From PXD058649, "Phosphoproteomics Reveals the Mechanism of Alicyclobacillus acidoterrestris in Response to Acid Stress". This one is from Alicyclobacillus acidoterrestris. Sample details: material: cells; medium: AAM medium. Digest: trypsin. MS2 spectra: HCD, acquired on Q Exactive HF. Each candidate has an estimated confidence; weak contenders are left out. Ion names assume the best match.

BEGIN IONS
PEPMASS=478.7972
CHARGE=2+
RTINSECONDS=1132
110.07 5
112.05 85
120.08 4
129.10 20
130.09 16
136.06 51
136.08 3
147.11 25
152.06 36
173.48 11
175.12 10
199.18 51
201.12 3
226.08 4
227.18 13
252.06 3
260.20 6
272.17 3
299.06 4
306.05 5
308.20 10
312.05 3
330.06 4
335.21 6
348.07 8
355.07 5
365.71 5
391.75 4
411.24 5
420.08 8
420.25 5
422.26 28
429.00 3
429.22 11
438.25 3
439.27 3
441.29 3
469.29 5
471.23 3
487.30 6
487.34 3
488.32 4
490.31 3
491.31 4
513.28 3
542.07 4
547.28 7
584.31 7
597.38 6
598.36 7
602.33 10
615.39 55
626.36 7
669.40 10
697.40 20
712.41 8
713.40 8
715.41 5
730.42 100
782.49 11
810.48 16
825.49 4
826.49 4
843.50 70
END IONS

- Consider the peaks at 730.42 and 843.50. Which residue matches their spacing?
  The two peaks differ by 113.08; this matches leucine or isoleucine (L/I), residue mass 113.08.

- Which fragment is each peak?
  y6 = 730.42; y7 = 843.50; y5 = 615.39; a2 = 199.18; y7++ = 422.26; y1 = 147.11; b6 = 697.40; y1-H2O = 129.10; y1-NH3 = 130.09; b7 = 810.48; b2 = 227.18; a7 = 782.49; y5++ = 308.20; a6 = 669.40; y6-H2O = 712.41; y6-NH3 = 713.40; y5-NH3 = 598.36; b5 = 626.36; y2 = 260.20; y6++ = 365.71; int QRAI = 469.29; y7-NH3 = 826.49; y7-H2O = 825.49; y4 = 487.34; int DQRA = 471.23; int LDQR = 513.28

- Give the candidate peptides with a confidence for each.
  ILDQRAIK
Confidence: almost certain, 99%

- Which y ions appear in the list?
  y1, y2, y4, y5, y6 and y7.